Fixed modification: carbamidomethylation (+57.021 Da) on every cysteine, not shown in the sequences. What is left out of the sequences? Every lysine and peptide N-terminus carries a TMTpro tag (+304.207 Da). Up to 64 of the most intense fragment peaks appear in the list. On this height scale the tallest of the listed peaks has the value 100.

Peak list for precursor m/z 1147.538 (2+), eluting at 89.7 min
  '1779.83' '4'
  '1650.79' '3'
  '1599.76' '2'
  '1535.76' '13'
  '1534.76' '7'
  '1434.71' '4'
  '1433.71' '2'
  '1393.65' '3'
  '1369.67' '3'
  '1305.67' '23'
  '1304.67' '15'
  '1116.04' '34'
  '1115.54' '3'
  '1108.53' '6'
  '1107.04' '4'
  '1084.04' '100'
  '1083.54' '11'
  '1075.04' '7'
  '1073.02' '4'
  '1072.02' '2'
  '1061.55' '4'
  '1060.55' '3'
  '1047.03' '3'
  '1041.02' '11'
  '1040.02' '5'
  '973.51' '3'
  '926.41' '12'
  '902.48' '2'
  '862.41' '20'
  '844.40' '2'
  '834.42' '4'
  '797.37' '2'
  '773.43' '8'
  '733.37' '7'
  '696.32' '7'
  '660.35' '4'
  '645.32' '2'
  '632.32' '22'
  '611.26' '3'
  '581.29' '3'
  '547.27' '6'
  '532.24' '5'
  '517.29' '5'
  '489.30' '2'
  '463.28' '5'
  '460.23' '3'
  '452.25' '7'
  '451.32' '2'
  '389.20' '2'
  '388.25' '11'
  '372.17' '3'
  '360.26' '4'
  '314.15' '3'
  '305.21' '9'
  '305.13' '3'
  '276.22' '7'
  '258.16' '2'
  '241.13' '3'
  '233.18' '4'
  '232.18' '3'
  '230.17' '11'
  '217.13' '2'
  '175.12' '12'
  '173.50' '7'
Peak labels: y1 175.12, y2-CH4SO 258.16, y2-NH3 305.13, intact tag 305.21, y3-CH4SO 389.20, b1 452.25, y4-CH4SO 460.23, b2-CH4SO 517.29, y5-CH4SO 547.27, b2 581.29, y5 611.26, b3-CH4SO 632.32, y6-CH4SO 660.35, b3 696.32, b4-CH4SO 733.37, y7-CH4SO 773.43, b4 797.37, b5-CH4SO 862.41, y8-CH4SO 902.48, b5 926.41, y9-CH4SO 973.51, y10-CH4SO 1060.55, y10-CH4SO isotope 1061.55, parent-CH4SO 2+ 1115.54, y12-CH4SO 1304.67, y12-CH4SO isotope 1305.67, b10-CH4SO 1393.65, y13-CH4SO 1433.71, y14-CH4SO 1534.76
Candidate: M[Oxidation]EDTEPFSAELLSAMM[Oxidation]R (prob. 75%); M[Oxidation]EDTEPFSAELLSAM[Oxidation]MR (prob. 15%)
Same sequence; the site is what is uncertain.
Source protein: Guanine nucleotide-binding protein G(o) subunit alpha (Gnao1, P59215)
Observed mass: 2293.061 Da

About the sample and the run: Organism: Rattus norvegicus. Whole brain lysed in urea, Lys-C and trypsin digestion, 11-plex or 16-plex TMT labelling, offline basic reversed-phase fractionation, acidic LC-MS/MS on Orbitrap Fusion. Recorded for this sample: material: whole brain. Digest: trypsin. The mass spectrometer used was Orbitrap Fusion, with HCD as the fragmentation method.